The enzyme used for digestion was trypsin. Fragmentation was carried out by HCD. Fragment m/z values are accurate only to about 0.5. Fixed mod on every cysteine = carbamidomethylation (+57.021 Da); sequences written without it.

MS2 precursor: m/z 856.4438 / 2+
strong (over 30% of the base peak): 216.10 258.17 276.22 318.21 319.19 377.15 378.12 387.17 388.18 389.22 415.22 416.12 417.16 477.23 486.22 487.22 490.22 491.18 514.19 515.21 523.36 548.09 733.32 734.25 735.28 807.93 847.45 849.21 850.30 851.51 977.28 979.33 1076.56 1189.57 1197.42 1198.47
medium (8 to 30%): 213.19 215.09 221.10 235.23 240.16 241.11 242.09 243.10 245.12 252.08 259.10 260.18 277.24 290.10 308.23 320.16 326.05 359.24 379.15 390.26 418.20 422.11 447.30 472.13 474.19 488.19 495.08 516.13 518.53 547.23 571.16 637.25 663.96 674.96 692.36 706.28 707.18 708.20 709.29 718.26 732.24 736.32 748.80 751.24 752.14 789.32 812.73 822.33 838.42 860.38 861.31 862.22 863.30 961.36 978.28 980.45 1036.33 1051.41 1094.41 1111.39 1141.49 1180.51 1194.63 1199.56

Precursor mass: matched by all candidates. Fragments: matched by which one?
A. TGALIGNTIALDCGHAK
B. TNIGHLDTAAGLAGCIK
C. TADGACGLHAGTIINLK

Candidate B: TNIGHLDTAAGLAGCIK. Matched b and y ions by option: 1 for A, 16 for B and 5 for C.

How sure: 0.99
Fragment ions: b2+ 216.10, y2-H2O+ 242.09, y4+ 477.23, b5+ 523.36, y5+ 548.09, y13++ 663.96, y14++ 692.36, y7+ 718.26, b7-H2O+ 733.32, b7-NH3+ 734.25, b7+ 751.24, y8+ 789.32, prec-H2O++ 847.45, y9+ 860.38, y10+ 961.36, b11+ 1051.41, y11+ 1076.56, y12+ 1189.57